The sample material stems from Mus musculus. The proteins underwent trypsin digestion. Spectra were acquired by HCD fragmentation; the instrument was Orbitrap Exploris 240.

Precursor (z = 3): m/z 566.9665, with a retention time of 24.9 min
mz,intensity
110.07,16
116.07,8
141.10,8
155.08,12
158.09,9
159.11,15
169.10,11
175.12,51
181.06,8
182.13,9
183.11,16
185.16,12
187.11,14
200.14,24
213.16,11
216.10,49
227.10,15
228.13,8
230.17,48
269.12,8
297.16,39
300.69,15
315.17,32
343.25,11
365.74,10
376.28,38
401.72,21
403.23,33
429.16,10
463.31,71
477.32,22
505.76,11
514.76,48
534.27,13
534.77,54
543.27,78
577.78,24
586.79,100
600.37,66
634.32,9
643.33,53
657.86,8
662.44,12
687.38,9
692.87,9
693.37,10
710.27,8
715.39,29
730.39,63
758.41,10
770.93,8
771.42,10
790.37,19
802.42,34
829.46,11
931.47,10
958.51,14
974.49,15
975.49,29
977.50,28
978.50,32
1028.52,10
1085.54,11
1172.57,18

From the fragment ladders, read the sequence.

Given a precursor m/z of 566.9665 and a charge of 3+, the neutral mass equals 1697.878 Da.

Series: y; read from: C-terminus; start: water plus a proton (19.018):
y1 376.28: +357.26 = K(+229.16)
y2 463.31: +87.03 = S
y3 600.37: +137.06 = H
y4 715.39: +115.02 = D
y5 802.42: +87.03 = S
y6 931.47: +129.05 = E
y7 1028.52: +97.05 = P
y8 1085.54: +57.02 = G
y9 1172.57: +87.03 = S
MH+ - last y ion: 526.31 = an unassigned stretch

In the b series, reading runs from the N-terminus and begins at a proton (1.007):
b2 187.11: +186.10 = a gap (could be S + V, in either order)
b3 315.17: +128.06 = Q

b 315.17 plus y 1172.57 differs from the neutral mass plus two protons by 212.15 = a gap (could be L/I + V, in either order)

The steps fix [186.10]Q[212.15]SGPESDHSK[TMT6plex], where a mass stands for residues that they leave open.

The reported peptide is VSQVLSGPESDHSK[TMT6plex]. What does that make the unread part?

186.10 = VS (calculated 186.100)
212.15 = VL (calculated 212.152)
The peptide's calculated mass is 1697.879 Da.

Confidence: 99%
Peak labels: 376.28 = y1+; 463.31 = y2+; 600.37 = y3+; 300.69 = y3++; 715.39 = y4+; 802.42 = y5+; 401.72 = y5++; 931.47 = y6+; 1028.52 = y7+; 514.76 = y7++; 1085.54 = y8+; 543.27 = y8++; 1172.57 = y9+; 586.79 = y9++; 643.33 = y10++; 692.87 = y11++; 187.11 = b2+; 315.17 = b3+; 505.76 = y7-H2O++; 534.27 = y8-H2O++; 577.78 = y9-H2O++; 634.32 = y10-H2O++; 169.10 = b2-H2O+; 297.16 = b3-H2O+; 159.11 = a2+; 155.08 = int. GP; 185.16 = int. VL-CO; 200.14 = int. QV-CO; 213.16 = int. VL; 216.10 = int. SQ; 227.10 = int. PE; 228.13 = int. QV; 429.16 = int. PESD; 110.07 = immonium H; 230.17 = tag ion; 693.37 = y11++ 13C